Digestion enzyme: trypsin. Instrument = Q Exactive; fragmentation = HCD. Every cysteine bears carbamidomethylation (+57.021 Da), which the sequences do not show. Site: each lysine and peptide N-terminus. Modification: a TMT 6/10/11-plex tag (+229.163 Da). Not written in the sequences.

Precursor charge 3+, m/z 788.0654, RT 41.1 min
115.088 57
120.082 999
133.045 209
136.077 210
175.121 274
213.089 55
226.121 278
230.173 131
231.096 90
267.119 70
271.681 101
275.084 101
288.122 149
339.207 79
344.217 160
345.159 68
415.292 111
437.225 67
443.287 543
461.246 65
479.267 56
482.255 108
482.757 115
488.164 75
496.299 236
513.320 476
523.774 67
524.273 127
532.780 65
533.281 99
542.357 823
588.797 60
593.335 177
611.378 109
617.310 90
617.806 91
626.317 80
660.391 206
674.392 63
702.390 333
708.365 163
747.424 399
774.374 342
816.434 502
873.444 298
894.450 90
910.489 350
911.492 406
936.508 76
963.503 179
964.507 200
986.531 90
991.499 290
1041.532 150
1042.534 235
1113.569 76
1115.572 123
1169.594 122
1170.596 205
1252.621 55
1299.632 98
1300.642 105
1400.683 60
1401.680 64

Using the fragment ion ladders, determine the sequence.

The precursor at m/z 788.0654 with charge 3+ has a neutral mass of 2361.174 Da.

y series from the C-terminal end, starting value H2O + H+ (19.018):
y1 175.121: +156.103 = R
y 513.320: +338.199 = a stretch of undetermined residues
y 660.391: +147.071 = F
y 747.424: +87.033 = S
y 910.489: +163.065 = Y
y 1041.532: +131.043 = M
y 1169.594: +128.062 = a gap that may be Q, or A + G (this step gives no order)
What is left from the last y ion to MH+: 1192.59 = a stretch of undetermined residues

For the b series, read from the N-terminus and start from a proton (1.007):
b1 344.217: +343.210 = N with the terminal +229.16
b2 443.287: +99.070 = V
b3 542.357: +99.070 = V
b4 702.390: +160.033 = C(+57.02)
b5 816.434: +114.044 = N
b6 963.503: +147.069 = F

Across the two ladders, b 963.503 to the complement of y 1169.594: 230.09 = a gap that may be E + T, or M + V (this step gives no order)

These steps get as far as NVVCNF[gap 230.09][gap 128.062]MYSF[gap 338.199]R, leaving the gaps open.

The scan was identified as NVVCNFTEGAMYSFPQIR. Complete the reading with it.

Gap 230.09 -> TE (230.090)
Gap 128.062 -> GA (128.059)
Gap 338.199 -> PQI (338.195)
Whole peptide: calculated 2361.145 Da, measured 2361.174.

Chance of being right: 99%
Fragment annotation: imm(F) = 120.08; imm(C(cam)) = 133.05; imm(Y) = 136.08; y1 = 175.12; TE-H2O internal = 213.09; PQ internal = 226.12; whole tag = 230.17; TE internal = 231.10; CN internal = 275.08; TEG internal = 288.12; PQI internal = 339.21; b1 = 344.22; a2 = 415.29; b2 = 443.29; y4-NH3 = 496.30; y4 = 513.32; b3 = 542.36; y5 = 660.39; a4 = 674.39; b4 = 702.39; y6 = 747.42; b5 = 816.43; y7 = 910.49; y7 M+1 = 911.49; b6 = 963.50; b6 M+1 = 964.51; y8 = 1041.53; y10 = 1169.59